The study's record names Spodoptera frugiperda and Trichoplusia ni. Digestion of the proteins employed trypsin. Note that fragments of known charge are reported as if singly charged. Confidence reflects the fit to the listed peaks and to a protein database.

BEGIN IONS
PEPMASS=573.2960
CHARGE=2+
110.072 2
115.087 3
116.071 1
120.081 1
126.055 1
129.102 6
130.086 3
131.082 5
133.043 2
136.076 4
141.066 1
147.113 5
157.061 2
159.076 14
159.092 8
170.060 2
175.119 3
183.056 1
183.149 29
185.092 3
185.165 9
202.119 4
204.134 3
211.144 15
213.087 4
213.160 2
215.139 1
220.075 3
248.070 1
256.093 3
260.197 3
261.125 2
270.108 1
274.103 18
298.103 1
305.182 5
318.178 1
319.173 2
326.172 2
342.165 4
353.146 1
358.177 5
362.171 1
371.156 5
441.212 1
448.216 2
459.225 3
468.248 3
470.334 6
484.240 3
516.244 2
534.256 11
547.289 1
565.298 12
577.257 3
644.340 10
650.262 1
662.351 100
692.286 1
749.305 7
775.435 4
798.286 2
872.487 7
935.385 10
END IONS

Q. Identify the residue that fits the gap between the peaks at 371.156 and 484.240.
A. Here the gap is 113.084, a match for leucine or isoleucine (L/I) with its residue mass of 113.084.

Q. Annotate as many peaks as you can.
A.
  662.351 y6
  183.149 int PL-CO
  274.103 b3
  211.144 int PL
  159.076 b2
  565.298 y5
  644.340 y6-H2O
  872.487 y8
  129.102 y1-H2O
  305.182 y3
  131.082 a2
  371.156 b4
  147.113 y1
  358.177 int PPY
  136.076 imm Y
  213.087 int DP
  775.435 y7
  459.225 int PPYT
  130.086 y1-NH3
  185.092 int DP-CO
  204.134 y2
  256.093 b3-H2O
  484.240 b5
  468.248 y4
  261.125 int PY
  326.172 int DPL
  516.244 int PPYTG
  270.108 int GDP
  141.066 b2-H2O
  547.289 y5-H2O
  353.146 b4-H2O
  362.171 int PYT

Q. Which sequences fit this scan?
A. TGDPLPPYTGK [confident, 99%]

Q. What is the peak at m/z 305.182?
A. The ion at m/z 305.182 is y3, corresponding to the last 3 residues (TGK), charge 1+.

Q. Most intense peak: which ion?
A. The annotation at m/z 662.351 is y6, which stands for the last 6 residues (PPYTGK), charge 1+.